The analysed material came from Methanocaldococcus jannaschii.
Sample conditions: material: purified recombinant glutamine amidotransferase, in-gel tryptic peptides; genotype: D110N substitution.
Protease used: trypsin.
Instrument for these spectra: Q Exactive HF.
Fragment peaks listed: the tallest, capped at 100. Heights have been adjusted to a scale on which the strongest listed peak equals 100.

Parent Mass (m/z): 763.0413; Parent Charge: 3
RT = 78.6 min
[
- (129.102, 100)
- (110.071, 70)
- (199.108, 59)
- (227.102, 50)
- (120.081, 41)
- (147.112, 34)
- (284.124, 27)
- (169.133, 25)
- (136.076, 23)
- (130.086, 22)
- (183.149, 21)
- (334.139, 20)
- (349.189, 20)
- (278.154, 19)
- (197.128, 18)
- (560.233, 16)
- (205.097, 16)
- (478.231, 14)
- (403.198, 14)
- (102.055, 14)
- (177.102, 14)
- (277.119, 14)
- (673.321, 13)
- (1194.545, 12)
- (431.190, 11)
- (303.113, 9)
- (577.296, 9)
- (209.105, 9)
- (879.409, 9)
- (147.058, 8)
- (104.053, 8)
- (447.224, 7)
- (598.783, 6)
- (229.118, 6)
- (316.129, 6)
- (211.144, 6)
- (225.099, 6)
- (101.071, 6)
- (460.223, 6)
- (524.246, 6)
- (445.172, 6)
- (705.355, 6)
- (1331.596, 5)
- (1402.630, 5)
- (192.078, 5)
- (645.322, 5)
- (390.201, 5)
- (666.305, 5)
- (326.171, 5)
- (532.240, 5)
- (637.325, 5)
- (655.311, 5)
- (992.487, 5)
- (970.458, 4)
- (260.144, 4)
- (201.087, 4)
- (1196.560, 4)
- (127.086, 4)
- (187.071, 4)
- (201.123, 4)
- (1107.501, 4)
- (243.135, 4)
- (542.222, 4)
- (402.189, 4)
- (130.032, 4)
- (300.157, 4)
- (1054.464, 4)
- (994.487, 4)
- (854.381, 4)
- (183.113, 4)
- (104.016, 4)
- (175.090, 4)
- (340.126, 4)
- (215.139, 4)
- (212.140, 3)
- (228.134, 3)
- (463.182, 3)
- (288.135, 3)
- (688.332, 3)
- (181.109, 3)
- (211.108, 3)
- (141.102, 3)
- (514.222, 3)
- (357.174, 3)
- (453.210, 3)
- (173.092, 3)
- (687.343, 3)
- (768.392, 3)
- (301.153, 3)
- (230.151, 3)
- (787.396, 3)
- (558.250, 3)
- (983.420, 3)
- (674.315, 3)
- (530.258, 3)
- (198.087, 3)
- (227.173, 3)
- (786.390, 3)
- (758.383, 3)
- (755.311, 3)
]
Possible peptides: {"VPEGFEILAHSDIC[+71.0371]QVEAMK": 0.90}
Mods: propionamide on C14 | Elemental formula: C100H159N25O32S2 | Monoisotopic mass: 2286.1024 Da | Precursor error: -0.2 ppm | Share of listed intensity explained: 58% | Protein: GMP synthase [glutamine-hydrolyzing] subunit A (guaAA, Q58970) | Protein's organism: Methanocaldococcus jannaschii | Precursor neutral mass: 2286.102 Da
Matched peaks: imm. Q at 101.071; imm. E at 102.055; imm. M at 104.053; imm. H at 110.071; imm. F at 120.081; y1-H2O at 129.102; y1-NH3 at 130.086; y1 at 147.112; a2 at 169.133; b2 at 197.128; y2-H2O at 260.144; y2 at 278.154; internal PEG at 284.124; internal EGF-H2O at 316.129; b3 at 326.171; internal EGF at 334.139; internal HSD at 340.126; y3 at 349.189; internal QVE at 357.174; internal FEI at 390.201; internal PEGF at 431.190; internal GFEI at 447.224; internal HSDI at 453.210; y4-H2O at 460.223; internal EGFE at 463.182; y4 at 478.231; b5 at 530.258; internal PEGFE at 560.233; y5 at 577.296; y11++ at 666.305; internal PEGFEI at 673.321; y6-H2O at 687.343; y6-NH3 at 688.332; y6 at 705.355; y7 at 879.409; y8 at 992.487; y9 at 1107.501; y10 at 1194.545; y11 at 1331.596; y12 at 1402.630